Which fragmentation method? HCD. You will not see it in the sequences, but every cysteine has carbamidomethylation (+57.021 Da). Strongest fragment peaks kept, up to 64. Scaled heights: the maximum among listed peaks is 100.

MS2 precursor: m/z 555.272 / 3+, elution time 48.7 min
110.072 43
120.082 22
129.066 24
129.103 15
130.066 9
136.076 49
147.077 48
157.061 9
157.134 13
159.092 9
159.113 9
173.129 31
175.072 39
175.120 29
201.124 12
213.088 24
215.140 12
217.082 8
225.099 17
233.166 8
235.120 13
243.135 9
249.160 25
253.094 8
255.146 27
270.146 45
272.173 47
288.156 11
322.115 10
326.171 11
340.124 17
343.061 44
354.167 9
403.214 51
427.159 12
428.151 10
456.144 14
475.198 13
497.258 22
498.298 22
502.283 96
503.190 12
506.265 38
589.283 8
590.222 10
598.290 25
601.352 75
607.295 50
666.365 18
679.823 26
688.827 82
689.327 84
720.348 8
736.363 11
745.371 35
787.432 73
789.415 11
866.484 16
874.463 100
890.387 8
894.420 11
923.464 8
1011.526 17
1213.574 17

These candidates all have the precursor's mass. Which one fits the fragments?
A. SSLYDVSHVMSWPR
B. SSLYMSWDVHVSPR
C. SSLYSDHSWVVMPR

Final answer: C, SSLYSDHSWVVMPR. Number of matched b and y ions: 8 for A, 8 for B and 15 for C.

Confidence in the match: high
Peak assignments:
| m/z | ion |
|---|---|
| 110.072 | immonium H |
| 136.076 | immonium Y |
| 147.077 | a2 |
| 157.061 | b2-H2O |
| 159.092 | immonium W |
| 173.129 | int SL-CO |
| 175.072 | b2 |
| 175.120 | y1 |
| 201.124 | int SL |
| 225.099 | int HS |
| 243.135 | y4-NH3²⁺ |
| 253.094 | int DH |
| 255.146 | y2-NH3 |
| 270.146 | b3-H2O |
| 272.173 | y2 |
| 288.156 | b3 |
| 322.115 | int SDH-H2O |
| 340.124 | int SDH |
| 403.214 | y3 |
| 427.159 | int SDHS |
| 497.258 | y8-H2O²⁺ |
| 502.283 | y4 |
| 503.190 | int YSDH |
| 506.265 | y8²⁺ |
| 598.290 | y10-H2O²⁺ |
| 601.352 | y5 |
| 607.295 | y10²⁺ |
| 679.823 | y11-H2O²⁺ |
| 688.827 | y11²⁺ |
| 689.327 | y11²⁺ 13C |
| 736.363 | y12-H2O²⁺ |
| 745.371 | y12²⁺ |
| 787.432 | y6 |
| 874.463 | y7 |
| 1011.526 | y8 |
| 1213.574 | y10 |